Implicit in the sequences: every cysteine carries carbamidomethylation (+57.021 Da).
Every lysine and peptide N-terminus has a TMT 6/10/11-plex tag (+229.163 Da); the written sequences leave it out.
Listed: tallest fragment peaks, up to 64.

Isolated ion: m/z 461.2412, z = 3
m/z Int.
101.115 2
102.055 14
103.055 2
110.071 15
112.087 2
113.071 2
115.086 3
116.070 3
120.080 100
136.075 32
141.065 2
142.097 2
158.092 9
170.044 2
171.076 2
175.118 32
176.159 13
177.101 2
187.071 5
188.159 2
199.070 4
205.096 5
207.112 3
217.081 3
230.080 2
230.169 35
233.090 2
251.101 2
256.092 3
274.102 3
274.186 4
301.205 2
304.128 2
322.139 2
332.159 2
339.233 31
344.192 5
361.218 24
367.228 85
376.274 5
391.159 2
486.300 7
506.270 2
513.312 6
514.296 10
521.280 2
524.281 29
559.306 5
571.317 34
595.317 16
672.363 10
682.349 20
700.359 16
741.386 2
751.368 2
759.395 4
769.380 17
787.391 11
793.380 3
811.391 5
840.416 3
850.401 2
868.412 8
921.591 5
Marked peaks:
* 110.07 = immonium H
* 112.09 = immonium R-NH3
* 120.08 = immonium F
* 136.08 = immonium Y
* 158.09 = y1-NH3
* 175.12 = y1
* 177.10 = internal FG-CO
* 187.07 = internal GQ(deam)
* 199.07 = internal Q(deam)S-H2O
* 205.10 = internal FG
* 217.08 = internal Q(deam)S
* 230.17 = cleaved tag
* 233.09 = internal YS-H2O
* 251.10 = internal YS
* 256.09 = internal GQ(deam)S-H2O
* 274.10 = internal GQ(deam)S
* 274.19 = y2
* 304.13 = internal SAY-H2O
* 322.14 = internal SAY
* 339.23 = a1
* 344.19 = y3-NH3
* 361.22 = y3
* 367.23 = b1
* 486.30 = a2
* 506.27 = y4-H2O
* 514.30 = b2
* 524.28 = y4
* 571.32 = b3
* 595.32 = y5
* 672.36 = a4
* 682.35 = y6
* 700.36 = b4
* 759.40 = a5
* 769.38 = b5-H2O
* 787.39 = b5
* 793.38 = y7-H2O
* 811.39 = y7
* 840.42 = b6-H2O
* 850.40 = y8-H2O
* 868.41 = y8
Best hit: HFGQ(deam)SAYSVR
Certainty: very high
Also possible: n/a
Molecular formula: C59[13C]4H93N16[15N]O18
Intensity explained: 87%
Backbone bonds with an ion: 9 of 9
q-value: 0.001
Order not shown by the fragments: none

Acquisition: Origin (species): Nematostella vectensis. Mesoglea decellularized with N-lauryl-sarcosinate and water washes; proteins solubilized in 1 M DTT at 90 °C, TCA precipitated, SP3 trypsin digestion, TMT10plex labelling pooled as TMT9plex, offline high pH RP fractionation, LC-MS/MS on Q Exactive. Sample conditions: material: decellularized mesoglea (extracellular matrix). The digestion used trypsin. Tandem mass spectra were obtained on Q Exactive.